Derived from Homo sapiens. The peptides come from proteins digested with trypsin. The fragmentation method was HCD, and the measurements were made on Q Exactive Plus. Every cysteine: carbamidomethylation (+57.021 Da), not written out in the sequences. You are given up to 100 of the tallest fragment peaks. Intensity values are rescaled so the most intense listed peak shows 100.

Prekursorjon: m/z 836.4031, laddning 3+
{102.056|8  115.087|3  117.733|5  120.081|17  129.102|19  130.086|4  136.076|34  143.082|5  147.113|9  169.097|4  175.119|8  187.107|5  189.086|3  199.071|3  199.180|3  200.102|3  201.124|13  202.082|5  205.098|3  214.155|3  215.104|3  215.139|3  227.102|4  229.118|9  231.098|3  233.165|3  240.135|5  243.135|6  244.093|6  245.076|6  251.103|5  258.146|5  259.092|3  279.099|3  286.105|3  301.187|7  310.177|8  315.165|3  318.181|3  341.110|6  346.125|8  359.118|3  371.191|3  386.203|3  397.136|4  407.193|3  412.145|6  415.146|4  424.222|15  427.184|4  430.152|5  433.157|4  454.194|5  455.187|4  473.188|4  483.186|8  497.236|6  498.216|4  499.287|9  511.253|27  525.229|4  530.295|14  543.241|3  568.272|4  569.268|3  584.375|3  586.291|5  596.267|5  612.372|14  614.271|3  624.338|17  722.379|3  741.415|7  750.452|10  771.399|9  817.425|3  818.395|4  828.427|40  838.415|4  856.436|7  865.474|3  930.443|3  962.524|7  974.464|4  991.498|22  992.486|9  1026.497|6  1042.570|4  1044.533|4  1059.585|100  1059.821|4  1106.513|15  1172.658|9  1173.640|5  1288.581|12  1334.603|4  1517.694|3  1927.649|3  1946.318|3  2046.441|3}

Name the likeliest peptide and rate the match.
KEQLLEDSTEDLDYGFLSNYK (near certain, 99%)

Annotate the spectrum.
m/z 102.056: Imm-E
m/z 120.081: Imm-F
m/z 129.102: y1-H2O
m/z 130.086: y1-NH3
m/z 136.076: Imm-Y
m/z 147.113: y1
m/z 240.135: b2-H2O
m/z 258.146: b2
m/z 310.177: y2
m/z 315.165: int LSN
m/z 318.181: int GFL
m/z 346.125: int TED
m/z 371.191: int EQL
m/z 386.203: b3
m/z 407.193: y3-NH3
m/z 424.222: y3
m/z 433.157: int EDST
m/z 473.188: int EDLD
m/z 483.186: int DYGF
m/z 499.287: b4
m/z 511.253: y4
m/z 584.375: a5
m/z 612.372: b5
m/z 624.338: y5
m/z 741.415: b6
m/z 771.399: y6
m/z 828.427: y7
m/z 856.436: b7
m/z 974.464: y8-NH3
m/z 991.498: y8
m/z 1026.497: b9-H2O
m/z 1044.533: b9
m/z 1106.513: y9
m/z 1288.581: b11
m/z 1334.603: y11

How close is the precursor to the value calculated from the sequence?
Since the calculated m/z is 836.3990, the error works out to +4.9 ppm.

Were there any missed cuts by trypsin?
Cleavage did not occur after K1; the total is 1.

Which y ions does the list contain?
y1, y2, y3, y4, y5, y6, y7, y8, y9 and y11.

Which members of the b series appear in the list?
b2, b3, b4, b5, b6, b7, b9 and b11.